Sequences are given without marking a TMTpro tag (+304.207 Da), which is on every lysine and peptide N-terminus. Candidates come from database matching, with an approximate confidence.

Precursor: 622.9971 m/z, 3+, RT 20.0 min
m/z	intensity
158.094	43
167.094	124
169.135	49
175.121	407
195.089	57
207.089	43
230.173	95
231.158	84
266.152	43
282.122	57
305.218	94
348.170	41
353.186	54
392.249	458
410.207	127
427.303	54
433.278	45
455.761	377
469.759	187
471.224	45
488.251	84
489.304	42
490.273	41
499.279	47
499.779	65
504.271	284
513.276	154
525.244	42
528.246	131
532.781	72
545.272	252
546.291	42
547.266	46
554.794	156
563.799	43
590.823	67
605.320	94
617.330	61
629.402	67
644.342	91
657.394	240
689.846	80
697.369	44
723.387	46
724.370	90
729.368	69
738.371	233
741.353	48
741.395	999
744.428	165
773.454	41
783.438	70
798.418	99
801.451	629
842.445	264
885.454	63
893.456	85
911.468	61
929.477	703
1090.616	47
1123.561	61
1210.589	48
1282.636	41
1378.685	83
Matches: {"SPPASGHSTPVGPTDR": "99%"}
Explained intensity: 80%
Bond coverage: 12 of 15
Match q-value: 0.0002
Source protein: protein-serine/threonine phosphatase (Ssh3, A0A498WGL8)
Position in protein: 9-24
Organism: Mus musculus
Neutral mass: 1865.969 Da
Order taken from the database: P3-A4, P13-D15
Marked peaks: 741.395 (y(7)+) | 929.477 (y(9)+) | 801.451 (b(6)+) | 392.249 (b(1)+) | 175.121 (y(1)+) | 504.271 (b(8)-H2O++) | 842.445 (y(8)+) | 545.272 (y(5)+) | 657.394 (b(4)+) | 738.371 (y(15)++) | 469.759 (b(7)++) | 744.428 (b(5)+) | 554.794 (b(9)-H2O++) | 513.276 (b(8)++) | 528.246 (y(5)-NH3+) | 410.207 (PPASG internal) | 167.094 (GH-CO internal) | 305.218 (whole tag) | 644.342 (y(6)+) | 724.370 (y(7)-NH3+) | 488.251 (y(4)+) | 1378.685 (y(14)+) | 689.846 (y(14)++) | 783.438 (b(6)-H2O+) | 729.368 (y(15)-H2O++) | 629.402 (a(4)+) | 911.468 (y(9)-H2O+) | 1123.561 (y(11)+) | 195.089 (GH internal) | 282.122 (SGH internal) | 353.186 (PPAS internal) | 1210.589 (y(12)+) | 547.266 (PPASGH internal) | 723.387 (y(7)-H2O+) | 471.224 (y(4)-NH3+) | 266.152 (PPA internal) | 158.094 (y(1)-NH3+) | 563.799 (b(9)++) | 489.304 (b(2)+) | 773.454 (a(6)+)

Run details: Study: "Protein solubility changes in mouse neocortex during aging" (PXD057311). The biological material was derived from Mus musculus. The study examines how protein solubility changes in mouse neocortex during aging, profiling the insoluble proteome (insolubilome) as a readout of proteostasis. Neocortex tissue fractions from mice of different ages were labelled with 18-plex TMT, pooled and fractionated, so every run contains all conditions. Sample details: run type: fraction series; material: neocortex; fraction: basic pH fraction 42. Digestion enzyme: trypsin. Setup: Orbitrap Exploris 480, HCD.